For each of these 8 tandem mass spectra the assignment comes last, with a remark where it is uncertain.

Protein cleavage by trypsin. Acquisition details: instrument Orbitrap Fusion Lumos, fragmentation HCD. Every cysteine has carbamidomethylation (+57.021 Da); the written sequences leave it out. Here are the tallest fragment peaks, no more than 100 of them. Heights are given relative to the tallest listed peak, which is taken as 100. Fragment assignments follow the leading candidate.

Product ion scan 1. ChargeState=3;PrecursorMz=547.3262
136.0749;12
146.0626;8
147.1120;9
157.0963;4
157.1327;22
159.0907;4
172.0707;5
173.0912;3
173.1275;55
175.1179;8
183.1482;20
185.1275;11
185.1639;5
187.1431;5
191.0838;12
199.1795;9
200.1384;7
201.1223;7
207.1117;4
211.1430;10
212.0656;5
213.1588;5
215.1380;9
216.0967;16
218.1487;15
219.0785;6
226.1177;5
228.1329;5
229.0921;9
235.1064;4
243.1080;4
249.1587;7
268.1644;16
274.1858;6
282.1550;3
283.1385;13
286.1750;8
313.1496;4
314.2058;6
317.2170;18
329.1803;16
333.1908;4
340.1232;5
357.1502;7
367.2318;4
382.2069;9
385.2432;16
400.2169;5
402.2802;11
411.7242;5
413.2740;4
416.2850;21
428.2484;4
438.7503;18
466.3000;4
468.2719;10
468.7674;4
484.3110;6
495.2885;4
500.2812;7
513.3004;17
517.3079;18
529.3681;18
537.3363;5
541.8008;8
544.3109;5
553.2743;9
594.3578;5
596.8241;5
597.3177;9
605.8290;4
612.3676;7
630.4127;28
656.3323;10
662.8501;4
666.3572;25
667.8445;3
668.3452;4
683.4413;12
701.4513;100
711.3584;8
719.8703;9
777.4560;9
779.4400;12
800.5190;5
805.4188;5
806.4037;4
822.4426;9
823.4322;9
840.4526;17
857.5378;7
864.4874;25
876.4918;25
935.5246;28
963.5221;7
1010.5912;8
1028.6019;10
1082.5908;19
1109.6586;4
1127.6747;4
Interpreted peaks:
147.11,y1
157.13,a2
185.13,b2
200.14,y2-H2O
201.12,y2-NH3
218.15,y2
228.13,int(GVA)
229.09,int(GNG)
268.16,b3-H2O
286.18,b3
314.21,int(TIV)
317.22,y3
329.18,int(LTN)
382.21,b4-H2O
385.24,int(VATI)
400.22,b4
413.27,int(TIVV)
416.29,y4
428.25,int(TNLV)
495.29,b5-H2O
513.30,b5
529.37,y5
594.36,b6-H2O
612.37,b6
630.41,y6
683.44,y7-H2O
701.45,y7
800.52,y8
822.44,b9-H2O
823.43,b9-NH3
840.45,b9
857.54,y9
1010.59,y11-H2O
1028.60,y11
1109.66,y12-H2O
1127.67,y12
Candidate sequences:
1. ALTNLVGNGVATIVVAK (99%)
Share of listed intensity explained: 44%
Precursor neutral mass: 1638.957 Da

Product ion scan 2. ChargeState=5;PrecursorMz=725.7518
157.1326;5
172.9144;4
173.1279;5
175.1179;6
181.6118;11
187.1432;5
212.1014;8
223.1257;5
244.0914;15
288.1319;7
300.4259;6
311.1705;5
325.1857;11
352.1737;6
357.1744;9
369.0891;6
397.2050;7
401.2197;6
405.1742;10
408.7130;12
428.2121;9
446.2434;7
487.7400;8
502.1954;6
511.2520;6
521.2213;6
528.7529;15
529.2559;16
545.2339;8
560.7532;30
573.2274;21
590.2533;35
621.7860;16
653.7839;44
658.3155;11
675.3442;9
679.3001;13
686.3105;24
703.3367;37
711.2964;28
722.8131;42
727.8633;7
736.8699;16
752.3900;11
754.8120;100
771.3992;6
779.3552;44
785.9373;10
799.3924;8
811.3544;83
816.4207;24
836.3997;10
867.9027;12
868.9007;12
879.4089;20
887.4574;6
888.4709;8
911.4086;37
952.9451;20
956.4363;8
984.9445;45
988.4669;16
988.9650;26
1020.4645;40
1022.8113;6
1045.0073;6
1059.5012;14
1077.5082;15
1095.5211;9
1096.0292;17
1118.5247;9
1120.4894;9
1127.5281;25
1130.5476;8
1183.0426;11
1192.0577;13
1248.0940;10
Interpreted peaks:
175.12,y1
244.09,int(AGD)
357.17,int(LAGD)
405.17,b4
428.21,int(DALQ)
446.24,y3
502.20,b5-NH3
528.75,y9-CH4SO²⁺
529.26,y9-CH4SO²⁺ 13C
560.75,y9²⁺
573.23,b6-NH3
590.25,b6
621.79,y11-CH4SO²⁺
653.78,y11²⁺
675.34,a7
679.30,y12-CH4SO²⁺
686.31,b7-NH3
703.34,b7
711.30,y12²⁺
722.81,y13-CH4SO²⁺
754.81,y13²⁺
779.36,y14-CH4SO²⁺
799.39,b8-NH3
811.35,y14²⁺
816.42,b8
867.90,y15²⁺
879.41,y16-CH4SO²⁺
887.46,b9
911.41,y16²⁺
952.95,y17-CH4SO²⁺
956.44,y8-NH3
984.94,y17²⁺
988.47,y18-CH4SO²⁺
988.97,y18-CH4SO²⁺ 13C
1020.46,y18²⁺
1059.50,b11
1118.52,y20-H2O²⁺
1120.49,y9
1127.53,y20²⁺
1130.55,b12
1183.04,y21-NH3²⁺
1248.09,y22²⁺
Candidate sequences:
1. FGEANAILAGDALQTLAFSILSDADM(ox)PEVSDRDR (99%)
Share of listed intensity explained: 77%
Precursor neutral mass: 3623.723 Da

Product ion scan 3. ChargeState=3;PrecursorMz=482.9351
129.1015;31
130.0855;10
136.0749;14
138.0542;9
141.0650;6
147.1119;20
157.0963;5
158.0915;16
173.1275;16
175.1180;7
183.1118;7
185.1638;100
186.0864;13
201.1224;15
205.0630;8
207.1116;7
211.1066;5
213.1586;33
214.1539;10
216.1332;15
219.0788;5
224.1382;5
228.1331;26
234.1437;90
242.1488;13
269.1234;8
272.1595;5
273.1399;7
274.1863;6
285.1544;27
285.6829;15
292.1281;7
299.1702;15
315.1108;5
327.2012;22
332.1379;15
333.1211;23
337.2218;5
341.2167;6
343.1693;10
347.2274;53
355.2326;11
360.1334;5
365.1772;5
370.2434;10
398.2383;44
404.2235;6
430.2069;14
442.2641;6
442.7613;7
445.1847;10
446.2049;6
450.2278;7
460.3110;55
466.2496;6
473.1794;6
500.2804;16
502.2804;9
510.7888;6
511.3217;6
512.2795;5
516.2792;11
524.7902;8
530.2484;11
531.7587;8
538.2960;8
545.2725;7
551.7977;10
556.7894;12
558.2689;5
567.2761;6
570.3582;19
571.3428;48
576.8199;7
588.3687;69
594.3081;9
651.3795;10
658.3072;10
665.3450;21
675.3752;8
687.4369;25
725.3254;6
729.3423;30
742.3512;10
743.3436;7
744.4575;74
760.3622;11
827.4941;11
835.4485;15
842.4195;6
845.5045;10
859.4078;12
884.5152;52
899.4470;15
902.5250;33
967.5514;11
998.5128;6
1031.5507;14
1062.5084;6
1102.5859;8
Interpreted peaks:
129.10,y1-H2O
130.09,y1-NH3
147.11,y1
157.10,int(GV)
158.09,int(NA-CO)
173.13,int(LS-CO)
183.11,int(LS-H2O)
185.16,a2
186.09,int(NA)
201.12,int(LS)
205.06,int(M(ox)G)
213.16,b2
214.15,int(QL-CO)
216.13,y2-H2O
219.08,int(AM(ox))
228.13,int(LN)
234.14,y2
242.15,int(QL)
285.15,int(GVQ)
285.68,y5-H2O²⁺
299.17,int(LNA)
327.20,b3
333.12,int(NAM(ox))
341.22,int(VQL)
347.23,y3
355.23,int(QLL)
370.24,a4
398.24,b4
442.26,int(QLLS)
442.76,y9-H2O²⁺
446.20,int(LNAM(ox))
460.31,y4
516.28,y10-H2O²⁺
538.30,b6-CH4SO
545.27,b5
551.80,y11-H2O²⁺
570.36,y5-H2O
571.34,y5-NH3
588.37,y5
687.44,y6
742.35,b8-H2O
744.46,y7
760.36,b8
827.49,y8-H2O
845.50,y8
884.52,y9-H2O
902.53,y9
1031.55,y10-H2O
1102.59,y11-H2O
Candidate sequences:
1. VLNAM(ox)GTGVQLLSK (99%)
Share of listed intensity explained: 72%
Precursor neutral mass: 1445.783 Da

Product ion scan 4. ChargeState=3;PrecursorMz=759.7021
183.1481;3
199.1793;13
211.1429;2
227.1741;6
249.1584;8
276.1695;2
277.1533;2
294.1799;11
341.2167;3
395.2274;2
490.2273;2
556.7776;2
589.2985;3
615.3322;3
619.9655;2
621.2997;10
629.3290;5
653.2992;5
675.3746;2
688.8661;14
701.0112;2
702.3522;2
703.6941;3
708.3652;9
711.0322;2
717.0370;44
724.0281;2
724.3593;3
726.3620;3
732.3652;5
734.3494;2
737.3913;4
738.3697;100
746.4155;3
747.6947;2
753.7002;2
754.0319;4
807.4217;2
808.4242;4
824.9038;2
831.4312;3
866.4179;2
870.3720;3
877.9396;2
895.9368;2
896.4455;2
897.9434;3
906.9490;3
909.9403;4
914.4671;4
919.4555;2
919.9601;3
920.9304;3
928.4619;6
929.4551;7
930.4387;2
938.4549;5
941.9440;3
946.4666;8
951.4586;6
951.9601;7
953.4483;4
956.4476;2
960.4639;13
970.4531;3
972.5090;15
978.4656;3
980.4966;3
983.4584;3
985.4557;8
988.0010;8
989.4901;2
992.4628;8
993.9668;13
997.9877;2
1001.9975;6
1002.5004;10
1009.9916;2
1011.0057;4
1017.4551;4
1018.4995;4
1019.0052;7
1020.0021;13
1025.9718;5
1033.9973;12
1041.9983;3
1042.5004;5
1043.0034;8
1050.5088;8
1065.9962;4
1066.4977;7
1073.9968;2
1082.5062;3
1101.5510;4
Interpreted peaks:
199.18,a2
227.17,b2
276.17,y2-H2O
277.15,y2-NH3
294.18,y2
395.23,y3
621.30,y10-CH4SO²⁺
629.33,b10²⁺
653.30,y10²⁺
738.37,precursor-CH4SO³⁺
746.42,b6
753.70,precursor-H2O³⁺
754.03,precursor-NH3³⁺
824.90,b13²⁺
941.94,b15²⁺
956.45,y8-CH4SO
972.51,b8
983.46,b16-H2O²⁺
992.46,b16²⁺
993.97,y16-CH4SO²⁺
1017.46,y16-NH3²⁺
1025.97,y16²⁺
1050.51,y17-CH4SO²⁺
1066.00,b17²⁺
1066.50,b17²⁺ 13C
1074.00,y17-NH3²⁺
1082.51,y17²⁺
1101.55,b9
Candidate sequences:
1. ILESFRPEERFPM(ox)M(ox)STFK (99%)
Share of listed intensity explained: 43%
Precursor neutral mass: 2276.084 Da

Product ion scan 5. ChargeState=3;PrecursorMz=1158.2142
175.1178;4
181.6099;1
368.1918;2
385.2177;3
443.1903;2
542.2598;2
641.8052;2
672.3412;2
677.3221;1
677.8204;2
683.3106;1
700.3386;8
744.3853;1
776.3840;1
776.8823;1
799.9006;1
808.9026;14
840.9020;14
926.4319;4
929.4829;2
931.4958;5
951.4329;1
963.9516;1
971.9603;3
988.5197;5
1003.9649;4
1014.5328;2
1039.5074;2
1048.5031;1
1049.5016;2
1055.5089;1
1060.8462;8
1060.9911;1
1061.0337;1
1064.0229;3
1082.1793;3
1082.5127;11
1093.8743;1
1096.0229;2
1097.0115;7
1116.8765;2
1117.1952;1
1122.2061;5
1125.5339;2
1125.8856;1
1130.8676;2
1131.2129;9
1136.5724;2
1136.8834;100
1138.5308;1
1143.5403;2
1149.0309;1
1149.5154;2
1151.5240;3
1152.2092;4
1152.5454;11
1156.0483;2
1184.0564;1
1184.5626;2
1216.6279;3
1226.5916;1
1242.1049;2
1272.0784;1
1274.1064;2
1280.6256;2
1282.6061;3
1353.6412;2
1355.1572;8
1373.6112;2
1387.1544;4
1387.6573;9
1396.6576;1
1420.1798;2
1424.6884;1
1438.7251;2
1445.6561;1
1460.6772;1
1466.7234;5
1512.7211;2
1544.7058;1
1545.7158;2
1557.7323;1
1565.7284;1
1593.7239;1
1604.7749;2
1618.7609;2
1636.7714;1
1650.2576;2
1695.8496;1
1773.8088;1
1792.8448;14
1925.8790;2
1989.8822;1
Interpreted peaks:
175.12,y1
368.19,b3-NH3
385.22,b3
641.81,b10²⁺
672.34,a5
677.32,b11²⁺
677.82,b11²⁺ 13C
683.31,b5-NH3
700.34,b5
744.39,y14-CH4SO²⁺
776.38,y14²⁺
776.88,y14²⁺ 13C
808.90,y15-CH4SO²⁺
840.90,y15²⁺
926.43,b7
931.50,y9
971.96,y18-CH4SO²⁺
1003.96,y18²⁺
1014.53,y10-CH4SO
1039.51,b8
1064.02,y20-CH4SO²⁺
1082.18,y28³⁺
1082.51,y28³⁺ 13C
1096.02,y20²⁺
1097.01,b18²⁺
1136.88,precursor-CH4SO³⁺
1138.53,b19-H2O²⁺
1151.52,y21-H2O²⁺
1152.21,precursor-H2O³⁺
1152.55,precursor-NH3³⁺
1216.63,y12-CH4SO
1242.10,y23-CH4SO²⁺
1274.11,y23²⁺
1280.63,y12
1282.61,b10
1353.64,b11
1355.16,y25-CH4SO²⁺
1387.15,y25²⁺
1387.66,y25²⁺ 13C
1438.73,a12
1466.72,b12
1512.72,y27-CH4SO²⁺
1544.71,y27²⁺
1792.84,b15
1989.88,y18-NH3
Candidate sequences:
1. LDRWEPELNEAIPNDERDTTM(ox)PAAMATTLR (80%)
2. LDRWEPELNEAIPNDERDTTMPAAM(ox)ATTLR (5%)
Localization is not certain.
Precursor neutral mass: 3471.621 Da

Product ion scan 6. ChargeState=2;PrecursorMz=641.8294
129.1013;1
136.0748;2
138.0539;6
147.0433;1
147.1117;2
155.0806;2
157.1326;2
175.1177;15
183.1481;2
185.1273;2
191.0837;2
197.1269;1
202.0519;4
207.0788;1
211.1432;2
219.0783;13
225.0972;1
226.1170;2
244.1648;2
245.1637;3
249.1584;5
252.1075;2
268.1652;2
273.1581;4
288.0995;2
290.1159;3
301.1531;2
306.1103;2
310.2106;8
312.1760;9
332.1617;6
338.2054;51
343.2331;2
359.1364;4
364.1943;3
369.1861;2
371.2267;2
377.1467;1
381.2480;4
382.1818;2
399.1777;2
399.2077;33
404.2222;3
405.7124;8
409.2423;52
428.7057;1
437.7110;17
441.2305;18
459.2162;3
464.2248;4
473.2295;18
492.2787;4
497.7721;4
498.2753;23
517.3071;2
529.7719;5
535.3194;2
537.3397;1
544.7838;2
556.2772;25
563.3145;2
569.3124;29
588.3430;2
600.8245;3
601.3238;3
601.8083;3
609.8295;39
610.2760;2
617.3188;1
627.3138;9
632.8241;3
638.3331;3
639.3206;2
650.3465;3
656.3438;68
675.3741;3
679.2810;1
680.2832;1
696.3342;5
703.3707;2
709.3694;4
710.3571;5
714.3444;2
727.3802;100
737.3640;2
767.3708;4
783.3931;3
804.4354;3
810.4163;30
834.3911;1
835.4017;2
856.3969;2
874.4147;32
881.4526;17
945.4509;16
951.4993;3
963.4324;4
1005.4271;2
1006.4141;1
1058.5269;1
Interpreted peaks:
157.13,int(LA-CO)
175.12,y1
185.13,int(LA)
191.08,int(AM(ox)-CO)
197.13,a2
219.08,int(AM(ox))
225.10,int(SH)
288.10,int(M(ox)AS-H2O)
290.12,int(AM(ox)A)
306.11,int(M(ox)AS)
310.21,a3
312.18,y2
332.16,int(LAM(ox))
338.21,b3
364.19,y7²⁺
377.15,int(AM(ox)AS)
381.25,a4
382.18,y3-NH3
399.21,y3
405.71,y8-CH4SO²⁺
409.24,b4
428.71,y8-H2O²⁺
437.71,y8²⁺
441.23,y9-CH4SO²⁺
464.22,y9-H2O²⁺
473.23,y9²⁺
492.28,b5-CH4SO
497.77,y10-CH4SO²⁺
498.28,y4
529.77,y10²⁺
556.28,b5
563.31,b6-CH4SO
569.31,y5
609.83,precursor-CH4SO²⁺
627.31,b6
632.82,precursor-H2O²⁺
638.33,y6-H2O
639.32,y6-NH3
650.35,b7-CH4SO
656.34,y6
696.33,b7-H2O
709.37,y7-H2O
710.36,y7-NH3
714.34,b7
727.38,y7
767.37,b8-H2O
810.42,y8-CH4SO
856.40,y8-H2O
874.41,y8
881.45,y9-CH4SO
945.45,y9
1058.53,y10
Candidate sequences:
1. (pyro)-QLLAM(ox)ASAVSHR (99%)
Share of listed intensity explained: 87%
Precursor neutral mass: 1281.644 Da

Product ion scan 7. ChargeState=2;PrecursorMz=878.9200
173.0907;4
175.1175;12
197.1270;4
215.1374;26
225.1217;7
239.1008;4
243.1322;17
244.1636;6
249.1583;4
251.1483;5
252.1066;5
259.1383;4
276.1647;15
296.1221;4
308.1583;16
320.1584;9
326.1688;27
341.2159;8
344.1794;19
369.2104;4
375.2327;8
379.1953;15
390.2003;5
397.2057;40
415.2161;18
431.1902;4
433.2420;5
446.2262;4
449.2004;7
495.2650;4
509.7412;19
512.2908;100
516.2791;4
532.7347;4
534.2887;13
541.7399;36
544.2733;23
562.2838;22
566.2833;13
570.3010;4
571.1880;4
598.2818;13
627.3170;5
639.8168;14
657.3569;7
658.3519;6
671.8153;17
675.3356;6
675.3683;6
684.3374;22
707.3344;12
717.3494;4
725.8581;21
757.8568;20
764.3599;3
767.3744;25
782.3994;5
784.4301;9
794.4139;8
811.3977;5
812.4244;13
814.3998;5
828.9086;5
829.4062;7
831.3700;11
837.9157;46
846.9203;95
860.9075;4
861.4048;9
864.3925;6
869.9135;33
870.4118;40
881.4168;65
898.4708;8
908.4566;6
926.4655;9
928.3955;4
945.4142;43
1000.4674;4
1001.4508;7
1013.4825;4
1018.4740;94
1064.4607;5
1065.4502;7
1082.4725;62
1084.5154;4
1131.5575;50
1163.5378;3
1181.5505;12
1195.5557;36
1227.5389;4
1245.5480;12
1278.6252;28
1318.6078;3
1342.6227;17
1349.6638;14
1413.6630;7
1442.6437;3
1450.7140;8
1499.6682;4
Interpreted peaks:
173.09,int(TA)
175.12,y1
215.14,a2
225.12,b2-H2O
243.13,b2
251.15,int(LH)
252.11,int(HN)
259.14,y2-NH3
276.16,y2
320.16,int(TAF)
326.17,b3-H2O
344.18,b3
375.23,y3
397.21,b4-H2O
415.22,b4
433.24,int(LTAF)
495.27,y4-NH3
509.74,y9-CH4SO²⁺
512.29,y4
532.73,y9-H2O²⁺
534.29,a5
541.74,y9²⁺
544.27,b5-H2O
562.28,b5
566.28,y10-CH4SO²⁺
598.28,y10²⁺
627.32,y5
639.82,y11-CH4SO²⁺
657.36,b6-H2O
671.82,y11²⁺
675.34,y12-CH4SO²⁺
675.37,b6
684.34,y6
707.33,y12²⁺
725.86,y13-CH4SO²⁺
757.86,y13²⁺
767.37,y7-CH4SO
782.40,y14-CH4SO²⁺
784.43,a7
794.41,b7-H2O
812.42,b7
814.40,y14²⁺
831.37,y7
846.92,precursor-CH4SO²⁺
869.91,precursor-H2O²⁺
870.41,precursor-NH3²⁺
881.42,y8-CH4SO
898.47,a8
908.46,b8-H2O
926.47,b8
928.40,y8-NH3
945.41,y8
1018.47,y9-CH4SO
1064.46,y9-H2O
1065.45,y9-NH3
1082.47,y9
1131.56,y10-CH4SO
1181.55,b11-CH4SO
1195.56,y10
1227.54,b11-H2O
1245.55,b11
1278.63,y11-CH4SO
1318.61,b12-CH4SO
1342.62,y11
1349.66,y12-CH4SO
1413.66,y12
1450.71,y13-CH4SO
Candidate sequences:
1. ELTAFLHNM(ox)GDHVTR (99%)
Share of listed intensity explained: 86%
Precursor neutral mass: 1755.825 Da

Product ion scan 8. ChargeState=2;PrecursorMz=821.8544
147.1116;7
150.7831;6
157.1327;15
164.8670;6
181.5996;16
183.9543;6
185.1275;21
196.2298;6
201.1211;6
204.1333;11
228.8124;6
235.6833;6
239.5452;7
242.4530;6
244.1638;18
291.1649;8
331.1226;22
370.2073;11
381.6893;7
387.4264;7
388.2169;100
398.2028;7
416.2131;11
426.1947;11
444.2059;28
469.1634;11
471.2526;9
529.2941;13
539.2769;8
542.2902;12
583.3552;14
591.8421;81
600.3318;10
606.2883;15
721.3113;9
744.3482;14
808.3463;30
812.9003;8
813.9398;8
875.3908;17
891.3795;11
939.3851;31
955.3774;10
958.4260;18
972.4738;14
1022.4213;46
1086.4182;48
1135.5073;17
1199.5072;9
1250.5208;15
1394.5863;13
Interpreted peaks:
147.11,y1
157.13,a2
185.13,b2
204.13,y2
291.16,y3
331.12,int(AGSD)
370.21,y4-H2O
388.22,y4
416.21,a5
426.19,b5-H2O
444.21,b5
471.25,y5-CH4SO
539.28,b6-H2O
542.29,y6-CH4SO
606.29,y6
721.31,y7
744.35,y8-CH4SO
808.35,y8
875.39,y9-CH4SO
939.39,y9
1022.42,y10-CH4SO
1086.42,y10
1135.51,y11-CH4SO
1199.51,y11
1394.59,y14-CH4SO
Candidate sequences:
1. IAGSDIM(ox)MSDAM(ox)PSGK (55%)
2. IAGSDIMM(ox)SDAM(ox)PSGK (45%)
Localization is not certain.
Precursor neutral mass: 1641.694 Da